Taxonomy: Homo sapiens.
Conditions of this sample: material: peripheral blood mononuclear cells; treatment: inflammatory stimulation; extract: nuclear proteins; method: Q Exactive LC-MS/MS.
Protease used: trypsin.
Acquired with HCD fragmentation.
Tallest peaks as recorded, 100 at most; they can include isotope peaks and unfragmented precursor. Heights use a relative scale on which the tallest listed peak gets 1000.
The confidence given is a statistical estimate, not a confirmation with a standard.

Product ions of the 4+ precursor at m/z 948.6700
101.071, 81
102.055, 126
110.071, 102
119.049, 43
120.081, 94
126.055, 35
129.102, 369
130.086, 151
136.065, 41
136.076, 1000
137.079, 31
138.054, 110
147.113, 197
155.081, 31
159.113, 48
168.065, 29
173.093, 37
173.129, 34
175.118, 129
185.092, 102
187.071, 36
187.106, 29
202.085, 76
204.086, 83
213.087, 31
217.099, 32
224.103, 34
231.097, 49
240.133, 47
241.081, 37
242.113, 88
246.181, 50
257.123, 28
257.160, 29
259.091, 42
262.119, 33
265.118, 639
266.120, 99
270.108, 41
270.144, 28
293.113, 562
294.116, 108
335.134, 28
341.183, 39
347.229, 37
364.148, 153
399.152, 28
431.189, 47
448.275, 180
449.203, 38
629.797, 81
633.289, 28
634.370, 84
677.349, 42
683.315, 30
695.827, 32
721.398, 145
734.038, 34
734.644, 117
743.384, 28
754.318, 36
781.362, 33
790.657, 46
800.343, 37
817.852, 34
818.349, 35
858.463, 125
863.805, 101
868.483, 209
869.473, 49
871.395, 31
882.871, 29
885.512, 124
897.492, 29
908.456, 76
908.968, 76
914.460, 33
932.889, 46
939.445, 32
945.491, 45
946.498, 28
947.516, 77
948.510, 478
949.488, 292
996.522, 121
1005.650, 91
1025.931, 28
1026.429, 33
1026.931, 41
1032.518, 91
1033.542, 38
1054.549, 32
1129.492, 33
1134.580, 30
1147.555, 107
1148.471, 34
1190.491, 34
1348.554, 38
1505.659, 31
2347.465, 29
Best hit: YEATSVQQKVN[+0.9840]FSEEGETEEDDQDSSHSSVTTVK
Confidence: likely
Lower-ranked matches: YEATSVQ[+0.9840]QKVNFSEEGETEEDDQDSSHSSVTTVK [long shot]; YEATSVQQ[+0.9840]KVNFSEEGETEEDDQDSSHSSVTTVK [long shot]; YEATSVQQKVNFSEEGETEEDDQDSSHSSVTTVK picked at isotope +1 [long shot]
Organism: Homo sapiens
Annotated peaks, assuming the first:
147.11 → y1
246.18 → y2
347.23 → y3
448.28 → y4
634.37 → y6
721.40 → y7
858.46 → y8
945.49 → y9
1032.52 → y10
1147.56 → y11
695.83 → y13^2
1505.66 → y14
817.85 → y15^2
932.89 → y17^2
1025.93 → y19^2
293.11 → b2
364.15 → b3
1134.58 → b10
871.40 → b15^2
129.10 → y1-H2O
130.09 → y1-NH3
629.80 → y12-NH3^2
633.29 → b6-H2O
265.12 → a2
155.08 → int(AT-H2O)
159.11 → int(SV-CO)
173.09 → int(AT)
187.07 → int(EG)
187.11 → int(SV)
213.09 → int(ET-H2O)
231.10 → int(ET)
241.08 → int(EE-H2O)
257.12 → int(QQ)
257.16 → int(QK)
259.09 → int(EE)
449.20 → int(VN[+0.9840]FS)
101.07 → immonium Q
102.06 → immonium E
110.07 → immonium H
120.08 → immonium F
136.08 → immonium Y
137.08 → immonium Y iso1
266.12 → a2 iso1
294.12 → b2 iso1
818.35 → y15^2 iso1
946.50 → y9 iso1
1026.43 → y19^2 iso1
1026.93 → y19^2 iso2